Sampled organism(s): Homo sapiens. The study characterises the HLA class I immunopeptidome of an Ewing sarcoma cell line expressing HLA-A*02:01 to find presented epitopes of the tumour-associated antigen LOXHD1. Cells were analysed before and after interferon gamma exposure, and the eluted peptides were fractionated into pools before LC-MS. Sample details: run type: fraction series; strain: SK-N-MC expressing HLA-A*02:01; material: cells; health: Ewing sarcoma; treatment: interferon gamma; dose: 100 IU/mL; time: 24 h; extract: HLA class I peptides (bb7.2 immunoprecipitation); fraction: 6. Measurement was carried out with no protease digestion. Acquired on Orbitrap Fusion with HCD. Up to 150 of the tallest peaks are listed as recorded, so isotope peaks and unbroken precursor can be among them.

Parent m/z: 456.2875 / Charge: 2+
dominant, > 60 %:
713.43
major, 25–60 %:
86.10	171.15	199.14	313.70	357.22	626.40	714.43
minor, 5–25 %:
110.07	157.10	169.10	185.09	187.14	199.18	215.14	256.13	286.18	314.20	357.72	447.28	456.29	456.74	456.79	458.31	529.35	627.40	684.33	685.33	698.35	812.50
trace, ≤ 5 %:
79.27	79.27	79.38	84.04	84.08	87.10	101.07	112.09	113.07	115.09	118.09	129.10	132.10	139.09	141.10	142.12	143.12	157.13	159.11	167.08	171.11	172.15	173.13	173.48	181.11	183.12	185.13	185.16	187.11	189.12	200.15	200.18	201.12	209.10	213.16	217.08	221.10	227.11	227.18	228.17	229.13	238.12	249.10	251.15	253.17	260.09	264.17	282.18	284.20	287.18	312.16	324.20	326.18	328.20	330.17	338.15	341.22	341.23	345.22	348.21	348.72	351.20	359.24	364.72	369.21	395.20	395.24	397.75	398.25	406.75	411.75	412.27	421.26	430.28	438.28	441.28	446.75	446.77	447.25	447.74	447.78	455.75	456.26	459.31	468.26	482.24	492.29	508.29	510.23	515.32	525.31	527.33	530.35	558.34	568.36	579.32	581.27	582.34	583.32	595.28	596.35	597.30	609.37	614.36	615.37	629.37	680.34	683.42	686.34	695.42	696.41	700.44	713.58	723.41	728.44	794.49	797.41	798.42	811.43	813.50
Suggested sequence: VVSPALRAV - confident, 99%
Elemental formula: C41H74N12O11; Theoretical neutral mass: 910.5600 Da; Precursor mass error: +0.5 ppm; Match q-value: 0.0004; Neutral mass: 910.560 Da
Fragment ions:
ion	m/z
y1	118.09
y2	189.12
y3	345.22
y4	458.31
y5	529.35
y6	626.40
y6++	313.70
y7	713.43
y7++	357.22
y8	812.50
y8++	406.75
b2	199.14
b3	286.18
b8	794.49
b8++	397.75
y2-H2O	171.11
y3-NH3	328.20
y4-NH3	441.28
y6-NH3	609.37
y7-H2O	695.42
y7-NH3	696.41
y7-H2O++	348.21
a2	171.15
precursor-H2O++	447.28
precursor++	456.29
int PA-CO	141.10
int SP-CO	157.10
int AL-CO	157.13
int VS-CO	159.11
int SP-H2O	167.08
int PA	169.10
int SP	185.09
int AL	185.13
int VS	187.11
int SPA-H2O	238.12
int SPA	256.13
int PAL	282.18
int ALR	341.23
int SPAL	369.21
int PALR	438.28
immonium L/I	86.10
immonium R-NH3	112.09
immonium L/I iso1	87.10
a2 iso1	172.15
b2 iso1	200.15
b3 iso1	287.18
y6++ iso1	314.20
y7-H2O++ iso1	348.72
y7++ iso1	357.72
b8++ iso1	398.25
precursor-H2O++ iso1	447.78
precursor++ iso1	456.79
y4 iso1	459.31
y5 iso1	530.35
y6 iso1	627.40
y7 iso1	714.43
y8 iso1	813.50
Apparently also in the isolation window: TLDGSLHAV (2+), giving b2 215.14, y3 326.18, b3 330.17, y6 583.32, y7 698.35, y8 811.43